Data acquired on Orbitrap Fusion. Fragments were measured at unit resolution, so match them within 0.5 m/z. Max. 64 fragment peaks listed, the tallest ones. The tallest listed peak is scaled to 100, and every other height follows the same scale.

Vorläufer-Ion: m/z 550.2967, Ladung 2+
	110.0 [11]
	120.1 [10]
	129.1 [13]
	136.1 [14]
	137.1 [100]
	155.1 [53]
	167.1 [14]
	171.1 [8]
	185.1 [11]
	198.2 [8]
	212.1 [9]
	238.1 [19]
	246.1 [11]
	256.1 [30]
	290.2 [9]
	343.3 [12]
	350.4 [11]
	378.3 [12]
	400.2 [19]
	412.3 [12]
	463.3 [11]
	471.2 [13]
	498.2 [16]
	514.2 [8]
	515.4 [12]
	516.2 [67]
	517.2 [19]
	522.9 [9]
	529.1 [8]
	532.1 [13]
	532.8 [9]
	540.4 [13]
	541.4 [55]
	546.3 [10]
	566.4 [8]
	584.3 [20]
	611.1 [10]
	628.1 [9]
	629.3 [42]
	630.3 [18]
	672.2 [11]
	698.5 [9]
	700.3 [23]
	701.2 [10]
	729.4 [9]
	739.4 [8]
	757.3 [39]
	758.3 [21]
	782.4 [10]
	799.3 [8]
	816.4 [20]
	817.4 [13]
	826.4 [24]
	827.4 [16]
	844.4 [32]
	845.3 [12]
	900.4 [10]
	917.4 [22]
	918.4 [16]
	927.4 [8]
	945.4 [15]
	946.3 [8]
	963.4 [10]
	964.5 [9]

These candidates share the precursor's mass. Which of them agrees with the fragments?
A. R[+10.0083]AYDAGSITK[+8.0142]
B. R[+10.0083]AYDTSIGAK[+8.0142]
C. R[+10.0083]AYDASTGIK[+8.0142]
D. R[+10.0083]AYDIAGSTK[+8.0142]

Candidate D: R[+10.0083]AYDIAGSTK[+8.0142].

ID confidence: firm, 99%
Marked peaks:
mz,ion
136.1,imm Y
137.1,y1-H2O+
155.1,y1+
238.1,b2+
256.1,y2+
343.3,y3+
400.2,y4+
471.2,y5+
498.2,b4-H2O+
516.2,b4+
517.2,b4+ isotope
541.4,precursor-H2O++
584.3,y6+
629.3,b5+
630.3,b5+ isotope
700.3,b6+
701.2,b6+ isotope
729.4,a7+
739.4,b7-H2O+
757.3,b7+
758.3,b7+ isotope
816.4,a8+
826.4,b8-H2O+
844.4,b8+
845.3,b8+ isotope
927.4,b9-H2O+
945.4,b9+
946.3,b9+ isotope